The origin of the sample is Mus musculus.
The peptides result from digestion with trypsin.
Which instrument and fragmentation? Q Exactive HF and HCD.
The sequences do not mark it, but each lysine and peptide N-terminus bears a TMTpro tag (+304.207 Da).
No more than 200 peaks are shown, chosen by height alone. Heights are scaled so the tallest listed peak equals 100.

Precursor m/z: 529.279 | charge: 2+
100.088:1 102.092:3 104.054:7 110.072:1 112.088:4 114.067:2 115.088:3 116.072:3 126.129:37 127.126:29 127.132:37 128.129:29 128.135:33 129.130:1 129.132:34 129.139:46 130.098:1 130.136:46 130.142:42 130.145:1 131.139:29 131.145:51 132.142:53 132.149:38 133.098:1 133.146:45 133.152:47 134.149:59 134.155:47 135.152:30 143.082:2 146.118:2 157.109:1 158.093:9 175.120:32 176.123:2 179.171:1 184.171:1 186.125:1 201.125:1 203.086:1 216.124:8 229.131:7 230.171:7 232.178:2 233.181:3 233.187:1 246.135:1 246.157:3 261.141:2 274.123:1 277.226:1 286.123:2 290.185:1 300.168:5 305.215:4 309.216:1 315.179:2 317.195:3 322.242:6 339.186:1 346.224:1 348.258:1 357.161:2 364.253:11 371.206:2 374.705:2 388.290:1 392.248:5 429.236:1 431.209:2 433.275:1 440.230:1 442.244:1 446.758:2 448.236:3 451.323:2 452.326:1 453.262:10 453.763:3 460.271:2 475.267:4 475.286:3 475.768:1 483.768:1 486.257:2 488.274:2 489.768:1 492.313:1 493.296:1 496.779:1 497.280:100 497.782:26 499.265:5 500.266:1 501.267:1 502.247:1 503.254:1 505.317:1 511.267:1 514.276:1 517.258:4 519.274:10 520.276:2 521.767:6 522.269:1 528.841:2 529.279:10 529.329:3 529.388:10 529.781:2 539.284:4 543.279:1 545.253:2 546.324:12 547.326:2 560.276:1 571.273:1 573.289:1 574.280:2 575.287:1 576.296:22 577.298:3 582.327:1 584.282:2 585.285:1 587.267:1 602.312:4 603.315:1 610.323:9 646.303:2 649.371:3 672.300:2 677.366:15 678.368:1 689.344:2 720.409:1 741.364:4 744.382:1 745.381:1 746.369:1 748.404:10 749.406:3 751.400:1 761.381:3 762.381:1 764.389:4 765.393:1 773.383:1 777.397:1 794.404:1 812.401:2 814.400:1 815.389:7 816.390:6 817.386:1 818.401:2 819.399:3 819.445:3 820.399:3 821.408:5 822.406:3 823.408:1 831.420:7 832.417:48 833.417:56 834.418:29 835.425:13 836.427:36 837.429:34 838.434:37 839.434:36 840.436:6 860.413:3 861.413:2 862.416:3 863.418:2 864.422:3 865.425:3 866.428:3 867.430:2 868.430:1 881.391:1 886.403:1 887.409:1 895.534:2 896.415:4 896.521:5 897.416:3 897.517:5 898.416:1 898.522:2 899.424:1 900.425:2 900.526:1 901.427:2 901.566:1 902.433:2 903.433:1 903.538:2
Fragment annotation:
104.054	Imm-M
112.088	Imm-R-NH3
126.129	reporter
127.126	reporter
127.132	reporter
128.129	reporter
128.135	reporter
129.130	reporter
129.132	reporter
129.139	reporter
130.136	reporter
130.142	reporter
130.145	reporter
131.139	reporter
131.145	reporter
132.142	reporter
132.149	reporter
133.146	reporter
133.152	reporter
134.149	reporter
134.155	reporter
135.152	reporter
157.109	y1-H2O
158.093	y1-NH3
175.120	y1
176.123	y1 isotope
229.131	y2-NH3
246.157	y2
300.168	y3-NH3
305.215	cleaved tag
317.195	y3
364.253	a1
392.248	b1
431.209	y4-NH3
448.236	y4
475.286	b2-CH4SO
497.280	parent-CH4SO++
497.782	parent-CH4SO++ isotope
502.247	y5-NH3
519.274	y5
520.276	y5 isotope
529.279	parent++
529.781	parent++ isotope
539.284	b2
546.324	b3-CH4SO
547.326	b3-CH4SO isotope
582.327	a3
602.312	y6-CH4SO
603.315	y6-CH4SO isotope
610.323	b3
677.366	b4-CH4SO
678.368	b4-CH4SO isotope
741.364	b4
748.404	b5-CH4SO
749.406	b5-CH4SO isotope
812.401	b5
819.445	b6-CH4SO
Assignment: SM[Oxidation]AMAAR, 99%
Formula: C36[13C]7H77N11[15N]2O13S2
Intensity explained: 64%
Bond coverage: 6 of 6
Protein: Myosin-9 (Myh9, Q8VDD5)
Organism: Mus musculus
Observed mass: 1056.543 Da